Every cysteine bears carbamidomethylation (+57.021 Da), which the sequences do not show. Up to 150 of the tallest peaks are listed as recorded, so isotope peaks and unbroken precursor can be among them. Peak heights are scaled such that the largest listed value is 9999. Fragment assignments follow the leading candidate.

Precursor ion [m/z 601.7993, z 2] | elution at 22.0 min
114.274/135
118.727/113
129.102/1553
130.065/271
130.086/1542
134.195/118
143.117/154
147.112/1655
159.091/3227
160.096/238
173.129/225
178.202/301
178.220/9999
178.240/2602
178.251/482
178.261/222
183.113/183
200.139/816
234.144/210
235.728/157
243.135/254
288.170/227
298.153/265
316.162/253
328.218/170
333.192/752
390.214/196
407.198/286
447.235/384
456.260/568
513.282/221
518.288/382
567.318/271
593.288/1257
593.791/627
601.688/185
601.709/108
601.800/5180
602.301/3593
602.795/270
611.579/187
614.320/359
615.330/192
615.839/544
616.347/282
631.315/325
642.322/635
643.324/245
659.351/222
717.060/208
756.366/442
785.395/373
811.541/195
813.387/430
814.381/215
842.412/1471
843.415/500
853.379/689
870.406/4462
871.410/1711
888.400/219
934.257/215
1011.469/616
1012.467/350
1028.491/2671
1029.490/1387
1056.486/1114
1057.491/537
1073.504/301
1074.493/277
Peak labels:
- y1 +K, 147.11
- y2 +W, 333.19
- y3 +G, 390.21
- y4 +G, 447.24
- b4, 456.26
- b5 +G, 513.28
- b6 +E, 642.32
- b7 +N, 756.37
- b8 +G, 813.39
- b8++, 407.20
- b9 +G, 870.41
- b10 +W, 1056.49
- y1-H2O, 129.10
- y1-NH3, 130.09
- y2-NH3, 316.16
- y10-H2O, 1028.49
- b9-NH3, 853.38
- a8, 785.40
- a9, 842.41
- precursor-NH3++, 593.29
- precursor++, 601.80
- int. LE, 243.14
- W immonium, 159.09
- W immonium iso1, 160.10
- precursor-NH3++ iso1, 593.79
- precursor++ iso1, 602.30
- b6 iso1, 643.32
- a9 iso1, 843.42
- b9 iso1, 871.41
- y10-H2O iso1, 1029.49
- b10 iso1, 1057.49
ID: RGLEGENGGWK
Conf.: 99%
Mass error: +0.1 ppm; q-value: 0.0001

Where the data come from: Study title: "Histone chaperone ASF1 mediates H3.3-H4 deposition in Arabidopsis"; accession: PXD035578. Derived from Arabidopsis thaliana. Sample conditions: strain: Col-0; method: IP-MS, 140 min gradient, Orbitrap. Digestion: trypsin. The technique used to fragment the peptides was HCD.